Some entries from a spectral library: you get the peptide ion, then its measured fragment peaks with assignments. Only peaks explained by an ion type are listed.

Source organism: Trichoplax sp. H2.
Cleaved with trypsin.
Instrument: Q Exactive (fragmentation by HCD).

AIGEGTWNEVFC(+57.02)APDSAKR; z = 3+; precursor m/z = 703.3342
157.133   100 "a2+" / 159.077   6 "internal-GT" / 159.091   11 "immonium W" / 169.097   10 "internal-AP" / 175.119   27 "y1+" / 185.128   30 "b2+" / 187.071   6 "internal-GE" / 200.139   10 "internal-AK" /
242.150   13 "b3+" / 244.092   6 "internal-NE" / 461.281   11 "y4+" / 673.362   40 "y6+" / 744.403   21 "y7+" / 869.400   13 "y15++" / 904.427   23 "y8+" / 962.435   33 "y17++" /
1051.497   29 "y9+" / 1150.561   15 "y10+"
Reliability: 99%

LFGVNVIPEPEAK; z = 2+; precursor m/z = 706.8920
102.055   10 "immonium E" / 120.081   55 "immonium F" / 129.102   33 "y1-H2O+" / 130.086   7 "y1-NH3+" / 147.113   18 "y1+" / 201.123   8 "y2-NH3+" / 214.118   17 "internal-VN" / 218.149   9 "y2+" /
227.101   10 "internal-PE" / 233.164   65 "a2+" / 261.159   50 "b2+" / 271.139   21 "internal-GVN" / 318.181   54 "b3+" / 370.208   10 "internal-GVNV" / 444.241   75 "y4+" / 514.263   9 "b5-NH3+" /
613.332   7 "b6-NH3+" / 670.340   100 "y6+" / 783.422   35 "y7+" / 882.495   10 "y8+" / 996.536   32 "y9+" / 1152.619   10 "y11+"
Reliability: 99%

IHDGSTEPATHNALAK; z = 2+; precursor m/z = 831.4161
147.111   5 "y1+" / 218.150   11 "y2+" / 223.155   17 "a2+" / 251.150   100 "b2+" / 253.093   13 "internal-HD" / 331.230   6 "y3+" / 366.177   33 "b3+" / 402.267   5 "y4+" /
423.193   7 "b4+" / 492.214   6 "b5-H2O+" / 510.233   8 "b5+" / 516.306   7 "y5+" / 630.777   6 "b12++" / 653.363   7 "y6+" / 666.302   20 "b13++" / 706.345   8 "y14++" /
722.312   10 "b7-H2O+" / 722.842   13 "b14++" / 740.321   22 "b7+" / 754.409   6 "y7+" / 758.360   18 "b15++" / 765.855   5 "y15-H2O++" / 774.871   41 "y15++" / 822.409   17 "precursor-H2O++" /
922.509   41 "y9+" / 1152.578   6 "y11+" / 1239.620   5 "y12+" / 1296.654   19 "y13+" / 1411.676   46 "y14+"
Reliability: 99%